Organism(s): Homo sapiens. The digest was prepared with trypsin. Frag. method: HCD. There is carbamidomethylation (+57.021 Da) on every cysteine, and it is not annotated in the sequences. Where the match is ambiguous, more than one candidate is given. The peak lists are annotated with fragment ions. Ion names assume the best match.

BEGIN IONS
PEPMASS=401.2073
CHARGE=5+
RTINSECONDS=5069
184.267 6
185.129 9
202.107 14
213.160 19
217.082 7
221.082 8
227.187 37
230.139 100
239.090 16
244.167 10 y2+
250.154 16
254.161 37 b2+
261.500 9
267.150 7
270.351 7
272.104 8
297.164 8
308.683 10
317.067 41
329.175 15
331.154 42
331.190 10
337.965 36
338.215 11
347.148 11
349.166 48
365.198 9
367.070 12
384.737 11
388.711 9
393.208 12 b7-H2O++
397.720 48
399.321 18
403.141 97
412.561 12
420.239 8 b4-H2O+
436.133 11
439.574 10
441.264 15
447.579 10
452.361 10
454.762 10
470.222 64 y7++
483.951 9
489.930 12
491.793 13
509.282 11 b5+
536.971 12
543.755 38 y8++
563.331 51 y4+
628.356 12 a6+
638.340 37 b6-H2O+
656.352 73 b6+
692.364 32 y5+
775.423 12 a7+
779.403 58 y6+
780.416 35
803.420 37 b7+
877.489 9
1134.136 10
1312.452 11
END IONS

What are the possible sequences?
RPPSAFFLFCSEYRPK
How sure: 99%

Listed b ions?
b2, b5, b6 and b7.

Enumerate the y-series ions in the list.
y2, y4, y5, y6, y7 and y8.

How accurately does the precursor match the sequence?
Compared with the calculated m/z (401.2059), the error amounts to +3.5 ppm.